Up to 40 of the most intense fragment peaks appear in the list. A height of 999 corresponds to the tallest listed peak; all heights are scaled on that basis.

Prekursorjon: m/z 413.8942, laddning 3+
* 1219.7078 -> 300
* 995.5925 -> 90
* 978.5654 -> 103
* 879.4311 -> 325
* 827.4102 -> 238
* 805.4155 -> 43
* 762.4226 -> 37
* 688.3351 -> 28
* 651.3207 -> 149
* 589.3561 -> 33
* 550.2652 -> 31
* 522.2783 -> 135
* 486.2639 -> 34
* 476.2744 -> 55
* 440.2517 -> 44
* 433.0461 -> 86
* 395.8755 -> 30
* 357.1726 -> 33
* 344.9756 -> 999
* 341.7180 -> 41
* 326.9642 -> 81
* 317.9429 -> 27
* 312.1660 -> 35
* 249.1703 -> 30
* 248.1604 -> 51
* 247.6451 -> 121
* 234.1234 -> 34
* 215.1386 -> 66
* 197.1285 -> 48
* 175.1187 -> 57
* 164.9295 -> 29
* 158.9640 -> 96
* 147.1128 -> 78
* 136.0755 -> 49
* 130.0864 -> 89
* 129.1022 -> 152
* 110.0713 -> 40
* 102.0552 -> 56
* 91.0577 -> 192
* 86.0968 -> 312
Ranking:
#1 VREHEIDITK	0.99
Precursor error: -0.9 ppm | Explained intensity: 33% | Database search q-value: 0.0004 | Protein's organism: Nitrososphaera viennensis
Annotation: b7 = 879.4311 | imm(L/I) = 86.0968 | y1-H2O = 129.1022 | b5 = 651.3207 | b4 = 522.2783 | y1-NH3 = 130.0864 | y1 = 147.1128 | imm(E) = 102.0552 | y4 = 476.2744 | y2 = 248.1604 | imm(H) = 110.0713 | y5 = 589.3561

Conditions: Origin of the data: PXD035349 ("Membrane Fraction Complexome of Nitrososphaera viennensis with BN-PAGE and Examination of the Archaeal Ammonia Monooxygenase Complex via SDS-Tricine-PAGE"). Source organism: Nitrososphaera viennensis EN76. Sample details: strain: EN76; material: membrane fraction; medium: freshwater medium with ammonium chloride and pyruvate; setting: continuous bioreactor culture; extract: n-dodecyl-beta-D-maltoside solubilised membrane proteins, gel bands. Digestion enzyme: trypsin. The peptides were measured on Q Exactive HF. Note that fragments of known charge are reported as if singly charged.